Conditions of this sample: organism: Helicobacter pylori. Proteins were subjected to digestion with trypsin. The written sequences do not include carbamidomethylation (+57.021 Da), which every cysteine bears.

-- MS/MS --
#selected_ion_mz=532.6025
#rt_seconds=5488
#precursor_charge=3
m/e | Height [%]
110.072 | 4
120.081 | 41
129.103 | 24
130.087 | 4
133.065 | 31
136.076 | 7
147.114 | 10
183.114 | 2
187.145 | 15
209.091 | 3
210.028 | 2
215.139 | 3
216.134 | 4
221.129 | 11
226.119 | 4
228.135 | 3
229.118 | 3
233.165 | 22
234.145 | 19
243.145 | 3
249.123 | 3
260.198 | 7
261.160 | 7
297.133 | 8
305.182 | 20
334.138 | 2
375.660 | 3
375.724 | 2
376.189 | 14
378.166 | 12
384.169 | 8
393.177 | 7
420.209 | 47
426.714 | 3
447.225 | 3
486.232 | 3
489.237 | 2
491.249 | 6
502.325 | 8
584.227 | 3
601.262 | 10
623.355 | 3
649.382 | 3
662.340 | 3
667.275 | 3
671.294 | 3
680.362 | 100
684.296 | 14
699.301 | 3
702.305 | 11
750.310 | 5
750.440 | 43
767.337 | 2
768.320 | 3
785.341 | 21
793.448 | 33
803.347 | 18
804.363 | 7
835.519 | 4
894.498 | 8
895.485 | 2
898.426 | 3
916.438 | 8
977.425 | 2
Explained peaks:
ion	m/z
y1 +K	147.114
y2 +S	234.145
y3 +A	305.182
y4 +D	420.209
y6 +FI	680.362
y7 +L	793.448
y8 +T	894.498
b2 +NK	243.145
b4 +QD	486.232
b5 +D	601.262
b6 +T	702.305
b7 +T	803.347
b8 +L	916.438
y1-H2O	129.103
y1-NH3	130.087
y2-H2O	216.134
b2-NH3	226.119
b5-NH3	584.227
b6-H2O	684.296
b7-H2O	785.341
b7-H2O^2	393.177
b8-H2O	898.426
internal-TL-CO	187.145
internal-TL	215.139
internal-ID	229.118
internal-LF-CO	233.165
internal-LF	261.160
internal-FID	376.189
internal-FIDA	447.225
immonium F	120.081
Putative peptide: NKQDDTTLFIDASK (99%)
Modified residues: none; Molecular formula: C68H110N18O26; Calculated mass: 1594.7839 Da; Mass error: +1.1 ppm; Share of listed intensity explained: 69%; Backbone bonds with an ion: 10 of 13; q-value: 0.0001; Neutral mass: 1594.786 Da